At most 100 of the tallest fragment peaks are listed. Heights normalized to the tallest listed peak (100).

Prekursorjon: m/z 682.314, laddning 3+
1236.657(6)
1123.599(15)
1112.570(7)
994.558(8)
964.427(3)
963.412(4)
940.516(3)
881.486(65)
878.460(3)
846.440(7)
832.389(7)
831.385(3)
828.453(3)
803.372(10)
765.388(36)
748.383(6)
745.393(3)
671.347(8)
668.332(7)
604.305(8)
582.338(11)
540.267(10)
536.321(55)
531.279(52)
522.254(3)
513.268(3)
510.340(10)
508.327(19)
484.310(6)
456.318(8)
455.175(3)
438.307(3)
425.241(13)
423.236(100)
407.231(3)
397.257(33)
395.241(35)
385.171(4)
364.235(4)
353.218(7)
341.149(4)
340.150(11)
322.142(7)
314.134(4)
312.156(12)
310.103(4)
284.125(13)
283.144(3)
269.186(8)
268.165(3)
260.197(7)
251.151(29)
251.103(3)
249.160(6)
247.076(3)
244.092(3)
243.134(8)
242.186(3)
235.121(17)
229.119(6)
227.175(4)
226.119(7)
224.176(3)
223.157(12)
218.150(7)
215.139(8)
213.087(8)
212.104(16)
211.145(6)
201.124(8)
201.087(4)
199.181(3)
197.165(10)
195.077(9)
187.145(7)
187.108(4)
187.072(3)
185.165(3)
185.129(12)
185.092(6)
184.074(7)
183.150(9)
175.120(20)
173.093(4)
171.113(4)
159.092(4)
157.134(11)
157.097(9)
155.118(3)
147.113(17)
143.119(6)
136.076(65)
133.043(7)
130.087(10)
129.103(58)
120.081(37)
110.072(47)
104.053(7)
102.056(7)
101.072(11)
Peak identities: 147.113 (y1 +K), 218.150 (y2 +A), 531.279 (y5 +PSE), 668.332 (y6 +H), 765.388 (y7 +P), 878.460 (y8 +I), 1112.570 (y10 +YA), 212.104 (b2 +NP), 129.103 (y1-H2O), 130.087 (y1-NH3), 201.124 (y2-NH3), 513.268 (y5-H2O), 195.077 (b2-NH3), 310.103 (b3-NH3), 312.156 (PDV internal), 314.134 (PSE internal), 385.171 (PSEA internal), 102.056 (E immonium), 110.072 (H immonium), 120.081 (F immonium), 133.043 (C(cam) immonium), 136.076 (Y immonium)
Sequence: NPDVEFC(cam)AYAIPHPSEAK 90%
Formula: C91H133N23O29S
Explained intensity: 34%
Organism: Neurospora crassa
Neutral mass: 2043.920 Da
Order taken from the database: N1-P2, D3-A8, Y9-A10, P14-E16

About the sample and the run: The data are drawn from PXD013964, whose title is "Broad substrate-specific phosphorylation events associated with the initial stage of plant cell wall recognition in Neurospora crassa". Source species: Neurospora crassa. The sample: strain: FGSC 2489; genotype: wild type; medium: Vogel's salts, pre-grown on 2% sucrose; treatment: D-xylose; dose: 2 mM; time: 2 minute. Protease used: trypsin. Instrument for these spectra: Q Exactive.